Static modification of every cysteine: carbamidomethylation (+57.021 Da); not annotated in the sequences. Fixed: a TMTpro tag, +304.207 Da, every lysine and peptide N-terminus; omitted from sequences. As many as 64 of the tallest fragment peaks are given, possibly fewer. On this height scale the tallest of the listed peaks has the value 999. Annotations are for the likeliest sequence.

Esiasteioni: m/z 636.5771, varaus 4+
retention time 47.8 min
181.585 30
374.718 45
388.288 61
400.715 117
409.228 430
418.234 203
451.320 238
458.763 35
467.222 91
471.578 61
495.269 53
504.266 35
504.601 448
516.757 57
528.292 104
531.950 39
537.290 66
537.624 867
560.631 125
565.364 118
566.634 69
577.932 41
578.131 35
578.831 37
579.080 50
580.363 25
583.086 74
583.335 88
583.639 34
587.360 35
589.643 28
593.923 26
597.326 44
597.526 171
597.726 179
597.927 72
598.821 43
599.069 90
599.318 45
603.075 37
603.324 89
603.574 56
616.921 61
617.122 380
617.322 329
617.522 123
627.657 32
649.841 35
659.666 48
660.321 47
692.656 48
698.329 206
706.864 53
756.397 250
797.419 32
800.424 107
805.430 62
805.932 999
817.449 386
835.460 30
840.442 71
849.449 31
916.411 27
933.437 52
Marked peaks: y1 +K (451.320), y2 +N (565.364), y5 +SS[Phospho]N (933.437), y5 2+ (467.222), y6 2+ +V (516.757), b5 2+ (649.841), b6 2+ +N (706.864), b6 3+ (471.578), b7 2+ +V (756.397), b7 3+ (504.601), b8 2+ +V (805.932), b8 3+ (537.624), b9 2+ +S (849.449), b9 3+ (566.634), b11 3+ +S[Phospho]N (660.321), b12 3+ +N (698.329), y4-H3PO4 2+ (374.718), y5-H3PO4 (835.460), y5-NH3 (916.411), y5-H3PO4 2+ (418.234), b8-NH3 2+ (797.419), b9-H2O 2+ (840.442)
Peptide matches:
1. KHT[Phospho]NENVVSS[Phospho]NNK, probability 95%
Modifications: phosphorylation on T3 and phosphorylation on S10
Calculated monoisotopic mass: 2542.2764 Da
Error: +1.1 ppm
Intensity explained: 50%
Protein: Uncharacterized protein (PF3D7_0704300, A0A143ZVW7)
Observed mass: 2542.279 Da
Residues the ladder does not order: K1-E5, S10-N11

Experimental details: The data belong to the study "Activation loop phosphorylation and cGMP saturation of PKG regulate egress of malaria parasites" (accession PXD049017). The sample derives from Plasmodium falciparum 3D7. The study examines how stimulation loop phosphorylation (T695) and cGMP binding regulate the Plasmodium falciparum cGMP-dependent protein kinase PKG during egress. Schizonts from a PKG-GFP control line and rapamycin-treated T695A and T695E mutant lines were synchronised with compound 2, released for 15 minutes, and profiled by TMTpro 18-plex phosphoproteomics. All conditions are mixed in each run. Experimental condition: strain: 3D7; material: schizonts; treatment: compound 2 for 2 h then washout for 15 min; extract: phosphopeptides (SMOAC TiO2 and Fe-NTA), high pH reversed-phase fraction; tmt mix: PKG-GFP control, pkg T695A and pkg T695E lines (rapamycin treated), 3 biological x 2 technical replicates; fraction: 4. Digestion was done with trypsin. Spectra were acquired by CID fragmentation; the instrument was Orbitrap Eclipse.